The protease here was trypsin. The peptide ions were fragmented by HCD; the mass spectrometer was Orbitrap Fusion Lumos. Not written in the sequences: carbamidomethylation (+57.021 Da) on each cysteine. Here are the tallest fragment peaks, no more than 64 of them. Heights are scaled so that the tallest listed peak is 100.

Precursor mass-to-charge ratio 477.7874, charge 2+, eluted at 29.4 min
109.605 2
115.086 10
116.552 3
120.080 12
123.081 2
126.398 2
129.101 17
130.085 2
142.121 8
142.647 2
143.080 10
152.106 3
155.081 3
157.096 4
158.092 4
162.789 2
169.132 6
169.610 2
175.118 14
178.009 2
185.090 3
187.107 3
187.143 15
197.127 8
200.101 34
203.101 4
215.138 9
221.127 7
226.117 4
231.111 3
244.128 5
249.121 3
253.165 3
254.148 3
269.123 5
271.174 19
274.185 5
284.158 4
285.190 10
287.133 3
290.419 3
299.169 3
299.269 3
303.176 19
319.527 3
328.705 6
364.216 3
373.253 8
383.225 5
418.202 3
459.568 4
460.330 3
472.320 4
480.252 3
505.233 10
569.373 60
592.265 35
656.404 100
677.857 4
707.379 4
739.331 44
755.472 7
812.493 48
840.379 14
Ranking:
  AAGVSPVVVR (secure, 99%)
Modified residues: none
Chemical formula: C42H75N13O12
Theoretical neutral mass: 953.5658 Da
Explained intensity: 61%
Bond coverage: 8 of 9
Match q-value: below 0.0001
Observed mass: 953.560 Da
Peaks accounted for:
175.118  y1
274.185  y2
373.253  y3
472.320  y4
569.373  y5
285.190  y5++
656.404  y6
328.705  y6++
755.472  y7
812.493  y8
143.080  b2
200.101  b3
299.169  b4
158.092  y1-NH3
115.086  a2
271.174  a4
129.101  internal-GV-CO
157.096  internal-GV
169.132  internal-PV-CO
185.090  internal-SP
187.107  internal-VS
197.127  internal-PV
226.117  internal-GVS-H2O
244.128  internal-GVS
284.158  internal-VSP
383.225  internal-VSPV